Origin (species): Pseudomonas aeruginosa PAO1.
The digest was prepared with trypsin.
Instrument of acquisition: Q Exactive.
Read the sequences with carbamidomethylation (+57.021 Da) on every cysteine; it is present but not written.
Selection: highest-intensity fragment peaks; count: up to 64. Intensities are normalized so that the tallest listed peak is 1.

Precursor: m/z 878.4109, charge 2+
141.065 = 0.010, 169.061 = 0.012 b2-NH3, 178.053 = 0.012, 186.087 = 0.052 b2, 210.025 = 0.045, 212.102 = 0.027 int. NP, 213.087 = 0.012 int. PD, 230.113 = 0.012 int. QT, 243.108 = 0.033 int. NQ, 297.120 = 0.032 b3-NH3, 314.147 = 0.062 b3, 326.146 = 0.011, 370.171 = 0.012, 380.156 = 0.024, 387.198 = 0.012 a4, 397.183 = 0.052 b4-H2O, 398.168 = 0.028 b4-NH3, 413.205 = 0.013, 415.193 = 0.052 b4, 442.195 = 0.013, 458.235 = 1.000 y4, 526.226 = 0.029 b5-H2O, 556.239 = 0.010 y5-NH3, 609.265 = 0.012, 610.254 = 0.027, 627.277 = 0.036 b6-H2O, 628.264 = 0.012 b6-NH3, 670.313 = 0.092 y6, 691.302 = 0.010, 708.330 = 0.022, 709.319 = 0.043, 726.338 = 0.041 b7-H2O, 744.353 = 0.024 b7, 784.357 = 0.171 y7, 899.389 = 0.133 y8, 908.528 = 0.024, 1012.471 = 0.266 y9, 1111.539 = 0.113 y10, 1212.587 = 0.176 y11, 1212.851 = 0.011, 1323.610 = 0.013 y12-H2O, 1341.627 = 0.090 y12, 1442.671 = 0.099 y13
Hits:
1) ANQTETVLDNPDPRDA, confident
Molecular formula: C71H114N22O30
Precursor mass error: +0.1 ppm
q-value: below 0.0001
Observed mass: 1754.807 Da
Residues whose order the peaks leave open: A1-N2, P11-D12, P13-A16